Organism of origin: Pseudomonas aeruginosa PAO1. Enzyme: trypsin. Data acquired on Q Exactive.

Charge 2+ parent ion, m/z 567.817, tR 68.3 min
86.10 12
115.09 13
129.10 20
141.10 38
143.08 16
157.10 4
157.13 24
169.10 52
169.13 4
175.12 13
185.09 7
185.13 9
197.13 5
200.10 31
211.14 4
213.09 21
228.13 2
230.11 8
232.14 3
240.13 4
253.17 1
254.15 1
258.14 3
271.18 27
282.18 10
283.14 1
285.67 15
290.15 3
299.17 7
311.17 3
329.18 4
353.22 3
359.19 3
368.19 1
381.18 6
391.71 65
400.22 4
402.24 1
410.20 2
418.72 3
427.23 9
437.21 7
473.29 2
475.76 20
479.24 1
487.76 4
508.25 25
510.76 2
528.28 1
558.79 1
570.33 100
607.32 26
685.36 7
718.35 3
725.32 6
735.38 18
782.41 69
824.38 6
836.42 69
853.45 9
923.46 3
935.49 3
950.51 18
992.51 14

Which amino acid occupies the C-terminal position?
The residue is arginine (R).

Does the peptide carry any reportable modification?
No modification to report.

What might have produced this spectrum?
ALPAPDPALNR
Reliability: near certain, 99%
Alternative assignments: n/a

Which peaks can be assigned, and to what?
immonium L/I 86.10; internal PA-CO 141.10; a2 157.13; internal PA 169.10; y1 175.12; internal PD-CO 185.09; b2 185.13; internal LP 211.14; internal PD 213.09; internal LN 228.13; b3 282.18; y5 2+ 285.67; b4 353.22; internal PAPD 381.18; y7 2+ 391.71; y3 402.24; y8-NH3 2+ 418.72; y8 2+ 427.23; y4 473.29; y9 2+ 475.76; y5 570.33; y6 685.36; y7 782.41; y8-NH3 836.42; y8 853.45; y9 950.51
Likely also present: AAGVTQVAFDR, charge 2, m/z 567.80; its peaks: b2 143.08; b3 200.10; y2 290.15; b4 299.17; b5 400.22; y3 437.21; y4 508.25; b6 528.28; y5 607.32; y6 735.38; y8 935.49; y9 992.51